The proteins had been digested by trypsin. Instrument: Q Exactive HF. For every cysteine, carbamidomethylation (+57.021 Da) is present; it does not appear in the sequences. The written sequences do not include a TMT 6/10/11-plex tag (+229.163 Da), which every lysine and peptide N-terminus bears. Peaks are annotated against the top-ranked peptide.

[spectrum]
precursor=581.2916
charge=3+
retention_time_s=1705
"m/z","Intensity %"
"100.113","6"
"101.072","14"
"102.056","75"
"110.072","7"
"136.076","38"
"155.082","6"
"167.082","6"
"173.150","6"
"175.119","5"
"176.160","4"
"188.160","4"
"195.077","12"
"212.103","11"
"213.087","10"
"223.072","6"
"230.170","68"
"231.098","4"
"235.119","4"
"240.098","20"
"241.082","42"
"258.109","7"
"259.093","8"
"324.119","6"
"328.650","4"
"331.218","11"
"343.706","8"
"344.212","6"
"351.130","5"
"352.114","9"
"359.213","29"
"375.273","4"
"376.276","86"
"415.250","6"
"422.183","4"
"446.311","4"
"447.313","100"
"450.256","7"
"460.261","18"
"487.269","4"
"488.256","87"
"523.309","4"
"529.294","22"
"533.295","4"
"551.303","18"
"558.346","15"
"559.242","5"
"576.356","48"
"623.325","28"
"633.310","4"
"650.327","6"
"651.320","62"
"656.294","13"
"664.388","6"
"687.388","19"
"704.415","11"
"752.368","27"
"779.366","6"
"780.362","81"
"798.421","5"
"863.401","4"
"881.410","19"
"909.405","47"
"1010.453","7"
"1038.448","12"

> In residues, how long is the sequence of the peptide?
The peptide has 10 residues.

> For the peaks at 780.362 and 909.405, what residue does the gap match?
The match is glutamate (E): gap 129.043, residue mass 129.043.

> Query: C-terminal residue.
Lysine, symbol K.

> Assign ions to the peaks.
376.276: y1 +K
447.313: y2 +A
576.356: y3 +E
704.415: y4 +Q
359.213: b1 +E
488.256: b2 +Q(deam)
651.320: b3 +Y
780.362: b4 +E
909.405: b5 +E
1038.448: b6 +E
558.346: y3-H2O
687.388: y4-NH3
343.706: y4-H2O^2
633.310: b3-H2O
331.218: a1
460.261: a2
623.325: a3
752.368: a4
881.410: a5
1010.453: a6
231.098: int. EE-CO
240.098: int. EQ-H2O
241.082: int. EE-H2O
258.109: int. EQ
259.093: int. EE
101.072: Q immonium
102.056: E immonium
136.076: Y immonium
230.170: cleaved tag

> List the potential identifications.
EQ(deam)YEEEQEAK
Reliability: 99%

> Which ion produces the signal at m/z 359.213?
mz=359.213; ion=b1; description=the first residue (E), charge 1+

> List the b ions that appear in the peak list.
b1, b2, b3, b4, b5 and b6.

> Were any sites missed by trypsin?
No.